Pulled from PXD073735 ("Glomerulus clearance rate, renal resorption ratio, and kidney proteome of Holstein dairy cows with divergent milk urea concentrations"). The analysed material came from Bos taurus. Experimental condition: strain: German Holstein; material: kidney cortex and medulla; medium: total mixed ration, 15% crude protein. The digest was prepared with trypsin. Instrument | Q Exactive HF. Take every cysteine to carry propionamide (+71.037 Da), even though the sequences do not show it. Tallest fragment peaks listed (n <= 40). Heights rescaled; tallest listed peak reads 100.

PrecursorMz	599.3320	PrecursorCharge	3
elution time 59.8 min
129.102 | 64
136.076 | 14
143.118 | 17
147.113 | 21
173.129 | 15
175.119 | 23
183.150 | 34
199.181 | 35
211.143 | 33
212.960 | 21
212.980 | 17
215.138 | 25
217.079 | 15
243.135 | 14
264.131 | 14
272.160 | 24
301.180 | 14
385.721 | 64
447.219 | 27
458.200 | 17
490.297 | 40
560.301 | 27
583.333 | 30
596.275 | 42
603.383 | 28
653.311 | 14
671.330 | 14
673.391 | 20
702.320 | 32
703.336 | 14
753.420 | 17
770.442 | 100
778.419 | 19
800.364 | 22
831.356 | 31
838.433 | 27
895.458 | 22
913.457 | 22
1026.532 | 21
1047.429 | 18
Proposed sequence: ELKENGELLPILKGEN [high, 99%]
PTMs: none | Formula: C79H134N20O27 | Monoisotopic mass: 1794.9727 Da | Matched intensity: 51% | Backbone bonds with an ion: 8 of 15 | Source protein: Glutaredoxin-3 (GLRX3, Q58DA7) | Residues: 319-334 | Species: Bos taurus
Peak labels: 183.150 internal LP-CO; 211.143 internal LP; 215.138 a_2; 243.135 b_2; 385.721 y_7(2+); 447.219 y_4; 490.297 y_9-NH3(2+); 560.301 y_5; 583.333 y_11-NH3(2+); 653.311 b_6-H2O; 671.330 b_6; 673.391 y_6; 753.420 y_7-NH3; 770.442 y_7; 800.364 b_7; 895.458 b_8-H2O; 913.457 b_8; 1026.532 b_9